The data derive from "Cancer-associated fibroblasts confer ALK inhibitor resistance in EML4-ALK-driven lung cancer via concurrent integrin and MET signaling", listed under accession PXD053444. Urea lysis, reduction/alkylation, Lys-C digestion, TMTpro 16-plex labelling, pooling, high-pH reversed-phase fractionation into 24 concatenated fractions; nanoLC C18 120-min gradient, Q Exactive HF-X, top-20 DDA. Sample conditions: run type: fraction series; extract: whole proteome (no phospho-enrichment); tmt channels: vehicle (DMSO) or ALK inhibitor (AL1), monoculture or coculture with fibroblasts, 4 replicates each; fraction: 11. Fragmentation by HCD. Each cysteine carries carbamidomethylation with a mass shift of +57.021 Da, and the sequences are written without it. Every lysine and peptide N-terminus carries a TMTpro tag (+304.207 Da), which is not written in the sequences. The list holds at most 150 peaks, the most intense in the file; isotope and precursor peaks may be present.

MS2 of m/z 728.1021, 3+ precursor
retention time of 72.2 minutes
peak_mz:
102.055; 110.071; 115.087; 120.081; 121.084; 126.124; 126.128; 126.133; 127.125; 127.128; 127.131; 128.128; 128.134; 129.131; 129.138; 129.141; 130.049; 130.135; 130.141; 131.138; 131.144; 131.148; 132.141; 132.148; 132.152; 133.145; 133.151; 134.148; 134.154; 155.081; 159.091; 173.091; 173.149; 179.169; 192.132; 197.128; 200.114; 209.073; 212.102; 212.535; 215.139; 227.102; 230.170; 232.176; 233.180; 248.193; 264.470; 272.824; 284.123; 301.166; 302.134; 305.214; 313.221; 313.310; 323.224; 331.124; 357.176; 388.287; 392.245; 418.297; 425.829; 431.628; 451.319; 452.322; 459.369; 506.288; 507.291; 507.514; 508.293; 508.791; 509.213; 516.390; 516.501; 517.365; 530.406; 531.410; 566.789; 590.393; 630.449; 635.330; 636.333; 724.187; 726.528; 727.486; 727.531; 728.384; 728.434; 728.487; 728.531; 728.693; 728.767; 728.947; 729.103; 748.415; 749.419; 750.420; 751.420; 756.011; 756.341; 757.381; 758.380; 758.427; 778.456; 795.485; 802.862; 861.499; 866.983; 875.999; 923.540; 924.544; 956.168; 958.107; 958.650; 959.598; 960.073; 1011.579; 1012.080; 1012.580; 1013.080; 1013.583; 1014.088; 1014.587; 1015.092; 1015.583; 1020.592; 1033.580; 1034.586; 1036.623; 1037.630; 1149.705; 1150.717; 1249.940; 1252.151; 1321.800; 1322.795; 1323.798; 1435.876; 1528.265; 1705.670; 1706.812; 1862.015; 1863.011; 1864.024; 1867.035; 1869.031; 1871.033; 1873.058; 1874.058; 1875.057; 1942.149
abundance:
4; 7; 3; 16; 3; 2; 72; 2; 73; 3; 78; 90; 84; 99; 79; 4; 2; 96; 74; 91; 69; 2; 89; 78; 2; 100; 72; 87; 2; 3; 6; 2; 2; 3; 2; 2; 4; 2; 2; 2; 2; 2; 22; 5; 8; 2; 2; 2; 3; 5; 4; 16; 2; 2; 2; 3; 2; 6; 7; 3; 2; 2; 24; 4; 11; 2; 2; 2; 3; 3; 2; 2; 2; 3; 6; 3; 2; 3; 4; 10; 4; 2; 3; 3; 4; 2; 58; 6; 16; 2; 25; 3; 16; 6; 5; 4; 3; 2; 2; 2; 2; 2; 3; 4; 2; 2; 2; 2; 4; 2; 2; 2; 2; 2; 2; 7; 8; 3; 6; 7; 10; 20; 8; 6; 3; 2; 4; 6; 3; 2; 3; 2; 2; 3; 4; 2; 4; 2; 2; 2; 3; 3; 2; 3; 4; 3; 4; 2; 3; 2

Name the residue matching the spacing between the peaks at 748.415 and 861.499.
The interval measures 113.084 and matches leucine or isoleucine (L/I), residue mass 113.084.

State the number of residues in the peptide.
Peptide length = 14 residues.

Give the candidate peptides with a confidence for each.
SNEILTAIIQGMRK 0.99

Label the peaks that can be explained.
reporter (133.145), reporter (129.131), reporter (130.135), reporter (131.138), reporter (128.128), reporter (132.141), reporter (134.148), reporter (128.134), reporter (129.138), reporter (127.131), reporter (132.148), reporter (130.141), reporter (127.125), reporter (133.151), reporter (126.128), reporter (131.144), y1 (451.319), whole tag (305.214), b3 (635.330), b1 (392.245), b4 (748.415), y6 (1036.623), b4 isotope (749.419), immonium E (102.055), y5 (923.540), b3 isotope (636.333), y9 isotope (1322.795), b4 2nd isotope (750.420), reporter (129.141), y1 isotope (452.322), y4 (795.485), y9 (1321.800), reporter (127.128), b4 3rd isotope (751.420), y2-NH3 (590.393), y4-NH3 (778.456), y6 isotope (1037.630), b5 (861.499), y9 2nd isotope (1323.798), reporter (131.148), y5 isotope (924.544), reporter (134.154), b2 (506.288), reporter (132.152), y7 (1149.705), reporter (126.133), reporter (126.124), b7 (1033.580)

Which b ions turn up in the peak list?
b1, b2, b3, b4, b5 and b7.

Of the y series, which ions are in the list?
y1, y4, y5, y6, y7 and y9.

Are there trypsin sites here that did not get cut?
1 missed: after R13.